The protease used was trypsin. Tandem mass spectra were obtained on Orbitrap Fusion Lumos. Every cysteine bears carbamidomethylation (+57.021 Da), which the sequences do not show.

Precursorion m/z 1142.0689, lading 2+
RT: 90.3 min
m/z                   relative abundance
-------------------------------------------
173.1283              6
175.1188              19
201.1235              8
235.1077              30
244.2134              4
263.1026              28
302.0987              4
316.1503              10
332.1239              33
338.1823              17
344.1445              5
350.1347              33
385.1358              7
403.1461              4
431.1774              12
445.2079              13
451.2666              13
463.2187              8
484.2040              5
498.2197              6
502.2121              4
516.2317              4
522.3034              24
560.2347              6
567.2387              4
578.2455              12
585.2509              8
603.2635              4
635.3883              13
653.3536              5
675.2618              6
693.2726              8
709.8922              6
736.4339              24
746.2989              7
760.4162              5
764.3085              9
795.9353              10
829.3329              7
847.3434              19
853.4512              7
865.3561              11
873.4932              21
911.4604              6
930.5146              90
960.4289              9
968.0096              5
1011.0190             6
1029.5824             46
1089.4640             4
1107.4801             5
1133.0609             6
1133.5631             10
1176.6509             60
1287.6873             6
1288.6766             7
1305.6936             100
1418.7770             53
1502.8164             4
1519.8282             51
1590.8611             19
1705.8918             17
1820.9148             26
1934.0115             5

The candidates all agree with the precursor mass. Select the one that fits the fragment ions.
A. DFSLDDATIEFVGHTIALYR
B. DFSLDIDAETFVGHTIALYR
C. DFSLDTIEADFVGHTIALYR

A. Match counts for b and y ions: 31 for A, 20 for B and 20 for C.

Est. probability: 99%
Annotated peaks:
mz,ion
175.1188,y1
338.1823,y2
451.2666,y3
522.3034,y4
635.3883,y5
736.4339,y6
873.4932,y7
930.5146,y8
1029.5824,y9
1176.6509,y10
1305.6936,y11
653.3536,y11(2+)
1418.7770,y12
709.8922,y12(2+)
1519.8282,y13
760.4162,y13(2+)
1590.8611,y14
795.9353,y14(2+)
1705.8918,y15
853.4512,y15(2+)
1820.9148,y16
1934.0115,y17
1011.0190,y18(2+)
263.1026,b2
350.1347,b3
463.2187,b4
578.2455,b5
693.2726,b6
764.3085,b7
865.3561,b8
1107.4801,b10
1287.6873,y11-H2O
1288.6766,y11-NH3
332.1239,b3-H2O
445.2079,b4-H2O
560.2347,b5-H2O
675.2618,b6-H2O
746.2989,b7-H2O
847.3434,b8-H2O
960.4289,b9-H2O
1089.4640,b10-H2O
235.1077,a2
1133.0609,prec-H2O(2+)
1133.5631,prec-NH3(2+)
173.1283,SL-CO internal
201.1235,SL internal
302.0987,DDA internal
316.1503,SLD internal
344.1445,LDD internal
403.1461,DDAT internal
431.1774,SLDD internal